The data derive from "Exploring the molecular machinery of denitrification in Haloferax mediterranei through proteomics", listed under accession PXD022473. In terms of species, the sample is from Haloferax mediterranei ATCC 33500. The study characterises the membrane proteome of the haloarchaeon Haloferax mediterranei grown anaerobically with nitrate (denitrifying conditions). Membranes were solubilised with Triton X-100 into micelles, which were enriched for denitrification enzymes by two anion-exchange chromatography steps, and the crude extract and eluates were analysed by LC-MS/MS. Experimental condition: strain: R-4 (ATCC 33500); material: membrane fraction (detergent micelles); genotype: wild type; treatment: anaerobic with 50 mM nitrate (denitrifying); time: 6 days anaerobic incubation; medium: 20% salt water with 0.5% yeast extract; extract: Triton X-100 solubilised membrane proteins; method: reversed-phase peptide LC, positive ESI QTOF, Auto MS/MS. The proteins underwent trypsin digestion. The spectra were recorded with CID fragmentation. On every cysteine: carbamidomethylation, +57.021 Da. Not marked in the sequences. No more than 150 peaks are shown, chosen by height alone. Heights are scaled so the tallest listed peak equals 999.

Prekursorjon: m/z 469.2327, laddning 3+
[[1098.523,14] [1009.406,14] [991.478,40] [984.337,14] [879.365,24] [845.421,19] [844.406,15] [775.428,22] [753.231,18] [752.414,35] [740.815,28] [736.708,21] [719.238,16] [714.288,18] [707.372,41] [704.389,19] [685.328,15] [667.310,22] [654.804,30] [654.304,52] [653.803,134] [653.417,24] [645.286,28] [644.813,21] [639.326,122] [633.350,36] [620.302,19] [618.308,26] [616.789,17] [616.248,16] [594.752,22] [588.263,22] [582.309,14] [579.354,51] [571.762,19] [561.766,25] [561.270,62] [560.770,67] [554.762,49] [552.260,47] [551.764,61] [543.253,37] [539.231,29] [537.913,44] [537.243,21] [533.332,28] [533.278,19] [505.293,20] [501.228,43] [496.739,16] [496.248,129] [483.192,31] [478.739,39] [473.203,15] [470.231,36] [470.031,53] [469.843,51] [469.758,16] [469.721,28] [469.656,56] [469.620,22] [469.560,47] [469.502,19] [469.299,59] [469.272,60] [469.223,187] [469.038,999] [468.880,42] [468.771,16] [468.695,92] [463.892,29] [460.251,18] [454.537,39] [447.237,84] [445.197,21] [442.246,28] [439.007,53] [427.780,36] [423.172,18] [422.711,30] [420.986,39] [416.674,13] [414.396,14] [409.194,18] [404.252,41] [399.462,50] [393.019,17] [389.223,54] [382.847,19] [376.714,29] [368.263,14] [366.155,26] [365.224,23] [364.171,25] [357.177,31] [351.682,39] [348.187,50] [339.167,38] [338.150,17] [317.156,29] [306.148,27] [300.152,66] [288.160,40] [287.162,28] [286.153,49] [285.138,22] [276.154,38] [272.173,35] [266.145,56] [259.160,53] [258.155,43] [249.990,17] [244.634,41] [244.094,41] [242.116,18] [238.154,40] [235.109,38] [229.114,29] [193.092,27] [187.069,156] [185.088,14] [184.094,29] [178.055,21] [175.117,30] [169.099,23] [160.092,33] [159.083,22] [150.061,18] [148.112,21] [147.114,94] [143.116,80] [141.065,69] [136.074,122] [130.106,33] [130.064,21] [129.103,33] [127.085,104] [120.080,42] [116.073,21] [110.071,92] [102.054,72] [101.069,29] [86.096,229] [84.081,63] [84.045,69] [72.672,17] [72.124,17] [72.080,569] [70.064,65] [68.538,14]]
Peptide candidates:
- VWEFHSDTSGLK, probability 99%
Error: +6.3 ppm | Backbone bonds with an ion: 7 of 11 | Order not shown by the fragments: H5-D7, S9-L11
Explained peaks: [(147.114, "y1"), (404.252, "y4"), (505.293, "y5"), (844.406, "y8"), (422.711, "y8²⁺"), (991.478, "y9"), (496.248, "y9²⁺"), (560.770, "y10²⁺"), (653.803, "y11²⁺"), (286.153, "b2"), (129.103, "y1-H2O"), (551.764, "y10-H2O²⁺"), (644.813, "y11-H2O²⁺"), (645.286, "y11-NH3²⁺"), (258.155, "a2"), (72.080, "imm(V)"), (84.045, "imm(E-H2O)"), (84.081, "imm(K-NH3)"), (86.096, "imm(L/I)"), (102.054, "imm(E)"), (110.071, "imm(H)"), (120.080, "imm(F)"), (561.270, "y10²⁺ M+1"), (654.304, "y11²⁺ M+1"), (654.804, "y11²⁺ M+2")]
Further peaks fit a co-eluting peptide: GELGIYMR/2 at m/z 469.74, with y1 175.117, b2 187.069, b4 357.177, y3 469.223, y4 582.309, y5 639.326, y6 752.414